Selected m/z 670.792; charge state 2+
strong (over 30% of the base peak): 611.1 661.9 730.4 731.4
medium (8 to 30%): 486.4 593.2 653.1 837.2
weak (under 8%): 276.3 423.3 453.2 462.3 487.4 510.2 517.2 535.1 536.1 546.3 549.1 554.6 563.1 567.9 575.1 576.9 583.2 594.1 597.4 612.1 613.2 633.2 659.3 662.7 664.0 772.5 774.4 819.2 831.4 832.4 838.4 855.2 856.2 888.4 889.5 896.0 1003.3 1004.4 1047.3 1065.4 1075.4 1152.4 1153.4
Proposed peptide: GMC(mmts)DGTPFPITR - 99%
Formula: C56H89N15O17S3
Matched intensity: 85%
Protein match: Imaginal disc growth factor (BEMITA_LOCUS10150, A0A8K1P8G4)
Protein positions: 409-420
Species: Bemisia tabaci
Precursor neutral mass: 1339.569 Da
Matched peaks: y4 486.4, y6 730.4, y7 831.4, y8 888.4, y9 1003.3, y10 1152.4, y10 2+ 576.9, b4 453.2, b6 611.1, b8 855.2, b6-H2O 593.2, b8-H2O 837.2, precursor-H2O 2+ 661.9, y4 iso1 487.4, b6-H2O iso1 594.1, b6 iso1 612.1, y6 iso1 731.4, y7 iso1 832.4, b8-H2O iso1 838.4, b8 iso1 856.2, y8 iso1 889.5, y9 iso1 1004.4, y10 iso1 1153.4

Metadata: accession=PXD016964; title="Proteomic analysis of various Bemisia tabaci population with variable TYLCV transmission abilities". Origin (species): Bemisia tabaci. Recorded for this sample: material: whole adult insects; medium: cotton seedlings. Digest: trypsin. Acquisition was done on LTQ Orbitrap Velos. Low-resolution MS/MS; allow 0.5 m/z on fragment masses.